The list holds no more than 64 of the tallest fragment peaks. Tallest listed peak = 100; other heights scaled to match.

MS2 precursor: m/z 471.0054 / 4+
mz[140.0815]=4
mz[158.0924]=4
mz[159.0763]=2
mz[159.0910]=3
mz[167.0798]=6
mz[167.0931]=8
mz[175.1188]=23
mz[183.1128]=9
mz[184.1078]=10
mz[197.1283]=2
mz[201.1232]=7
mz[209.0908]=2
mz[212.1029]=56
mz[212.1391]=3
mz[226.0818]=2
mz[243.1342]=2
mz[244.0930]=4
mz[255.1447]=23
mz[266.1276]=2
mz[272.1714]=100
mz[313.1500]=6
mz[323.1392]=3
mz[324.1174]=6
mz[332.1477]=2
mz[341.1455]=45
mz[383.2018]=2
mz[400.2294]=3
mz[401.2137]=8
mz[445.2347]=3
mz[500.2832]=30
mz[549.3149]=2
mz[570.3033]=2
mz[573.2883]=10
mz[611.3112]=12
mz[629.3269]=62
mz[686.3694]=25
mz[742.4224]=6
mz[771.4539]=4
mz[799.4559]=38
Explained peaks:
175.1188: y1
272.1714: y2
401.2137: y3
500.2832: y4
629.3269: y5
742.4224: y6
445.2347: b3
573.2883: b4
686.3694: b5
799.4559: b6
400.2294: b6^2
570.3033: b9^2
158.0924: y1-17
255.1447: y2-17
383.2018: y3-18
611.3112: y5-18
184.1078: internal-PN-28
212.1029: internal-PN
226.0818: internal-NE-18
243.1342: internal-EI
244.0930: internal-NE
341.1455: internal-PNE
Best hit: [Carbamidomethyl]-LHHQLIPNEIEVEPR
Match probability: 40%
Other candidates: LH[Carbamidomethyl]HQLIPNEIEVEPR 15%; LHH[Carbamidomethyl]QLIPNEIEVEPR 15%; none of these 30%
These differ only in where the modification sits.

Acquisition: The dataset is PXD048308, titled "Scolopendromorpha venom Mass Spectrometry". Whole venoms from individual scolopendromorph centipedes were digested with trypsin and analysed by LC-MS/MS to characterise venom protein composition. Each individual venom sample was injected in technical triplicate, with spiked E. coli protein standards for label-free quantification. Sample details: organism: Hemiscolopendra marginata; material: whole venom; extract: tryptic digest with spiked E. coli protein standards. The enzyme used for digestion was trypsin. The mass spectrometer was Q Exactive HF.